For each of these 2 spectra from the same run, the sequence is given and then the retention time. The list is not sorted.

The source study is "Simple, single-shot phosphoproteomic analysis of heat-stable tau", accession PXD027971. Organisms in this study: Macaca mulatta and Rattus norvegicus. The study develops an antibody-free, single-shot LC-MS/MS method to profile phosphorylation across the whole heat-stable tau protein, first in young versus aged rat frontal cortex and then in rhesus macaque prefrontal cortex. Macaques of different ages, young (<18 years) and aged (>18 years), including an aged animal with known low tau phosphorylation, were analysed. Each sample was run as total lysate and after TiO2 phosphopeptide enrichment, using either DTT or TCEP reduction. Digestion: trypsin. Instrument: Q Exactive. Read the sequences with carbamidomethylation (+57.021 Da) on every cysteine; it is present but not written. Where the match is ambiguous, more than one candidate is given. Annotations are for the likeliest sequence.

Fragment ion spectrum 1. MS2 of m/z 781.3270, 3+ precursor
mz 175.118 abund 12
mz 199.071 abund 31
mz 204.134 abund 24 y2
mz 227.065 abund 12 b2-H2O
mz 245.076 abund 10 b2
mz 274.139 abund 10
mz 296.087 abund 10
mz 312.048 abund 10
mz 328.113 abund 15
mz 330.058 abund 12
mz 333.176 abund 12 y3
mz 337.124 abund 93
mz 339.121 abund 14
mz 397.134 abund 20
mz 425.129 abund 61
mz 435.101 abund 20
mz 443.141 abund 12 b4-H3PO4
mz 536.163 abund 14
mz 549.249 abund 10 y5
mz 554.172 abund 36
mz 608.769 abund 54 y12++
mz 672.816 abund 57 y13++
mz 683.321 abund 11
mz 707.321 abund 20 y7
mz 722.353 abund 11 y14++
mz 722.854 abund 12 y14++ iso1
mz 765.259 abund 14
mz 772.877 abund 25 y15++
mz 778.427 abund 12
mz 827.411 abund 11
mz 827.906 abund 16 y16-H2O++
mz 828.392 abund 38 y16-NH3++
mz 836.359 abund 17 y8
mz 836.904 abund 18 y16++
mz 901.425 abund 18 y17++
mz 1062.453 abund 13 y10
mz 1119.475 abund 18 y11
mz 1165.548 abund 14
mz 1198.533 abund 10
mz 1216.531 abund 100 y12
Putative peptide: EDS[Phospho]EEQTVKPGPEEGTSEEGK
Probability: 99%
Close rivals: nothing close
Retention time: 44.5 min

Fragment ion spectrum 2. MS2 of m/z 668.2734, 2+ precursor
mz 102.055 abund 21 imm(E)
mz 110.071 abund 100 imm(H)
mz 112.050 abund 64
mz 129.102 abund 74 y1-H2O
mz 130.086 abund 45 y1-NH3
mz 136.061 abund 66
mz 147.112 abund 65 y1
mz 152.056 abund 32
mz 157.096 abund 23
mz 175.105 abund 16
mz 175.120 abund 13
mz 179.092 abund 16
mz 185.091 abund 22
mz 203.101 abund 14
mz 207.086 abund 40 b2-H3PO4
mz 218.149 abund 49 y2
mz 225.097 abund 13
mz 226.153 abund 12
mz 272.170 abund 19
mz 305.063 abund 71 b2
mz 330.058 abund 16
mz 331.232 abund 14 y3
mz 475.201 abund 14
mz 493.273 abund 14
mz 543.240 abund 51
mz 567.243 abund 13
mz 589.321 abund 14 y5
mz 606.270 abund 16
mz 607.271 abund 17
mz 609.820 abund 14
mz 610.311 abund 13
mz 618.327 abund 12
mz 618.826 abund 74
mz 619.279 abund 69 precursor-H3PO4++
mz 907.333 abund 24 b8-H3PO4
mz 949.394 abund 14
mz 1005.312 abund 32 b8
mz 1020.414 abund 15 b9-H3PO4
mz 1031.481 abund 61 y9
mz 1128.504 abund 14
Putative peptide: HS[Phospho]PTEDEEIAK
Probability: 90%
Close rivals: nothing close
Retention time: 38.7 min